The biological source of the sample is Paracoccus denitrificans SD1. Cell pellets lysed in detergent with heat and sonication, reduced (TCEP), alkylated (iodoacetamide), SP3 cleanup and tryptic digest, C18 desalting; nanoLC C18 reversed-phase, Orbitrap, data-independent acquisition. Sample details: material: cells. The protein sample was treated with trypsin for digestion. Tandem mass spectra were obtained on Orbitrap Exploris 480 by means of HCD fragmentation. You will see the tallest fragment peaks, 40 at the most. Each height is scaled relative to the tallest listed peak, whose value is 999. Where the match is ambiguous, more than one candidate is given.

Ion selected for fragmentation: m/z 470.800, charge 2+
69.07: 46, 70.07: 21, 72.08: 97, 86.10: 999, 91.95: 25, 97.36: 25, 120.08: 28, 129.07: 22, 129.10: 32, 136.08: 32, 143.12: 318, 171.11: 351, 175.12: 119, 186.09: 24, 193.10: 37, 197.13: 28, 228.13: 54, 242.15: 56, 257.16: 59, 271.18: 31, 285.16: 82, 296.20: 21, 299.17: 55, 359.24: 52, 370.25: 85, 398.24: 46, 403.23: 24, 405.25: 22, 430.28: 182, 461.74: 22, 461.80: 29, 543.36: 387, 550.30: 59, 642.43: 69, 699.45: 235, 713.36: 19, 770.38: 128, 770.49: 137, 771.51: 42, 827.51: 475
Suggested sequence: IGAGVLAAIR
How sure: 0.99
Chemical formula: C42H77N13O11; Calculated mass: 939.5866 Da; Bond coverage: 8 of 9; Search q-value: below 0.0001; Taxon: Paracoccus denitrificans; Measured neutral mass: 939.585 Da; Order not fixed by the main ion series: A8-I9
Peak labels:
72.08,Imm-V
86.10,Imm-L/I
129.07,GA internal
143.12,a2
171.11,b2
175.12,y1
186.09,GAG internal
228.13,AGV internal
242.15,b3
271.18,y2-NH3
285.16,GAGV internal
299.17,b4
359.24,y3
370.25,a5
398.24,b5
430.28,y4
461.80,precursor-H2O++
543.36,y5
642.43,y6
699.45,y7
770.49,y8
827.51,y9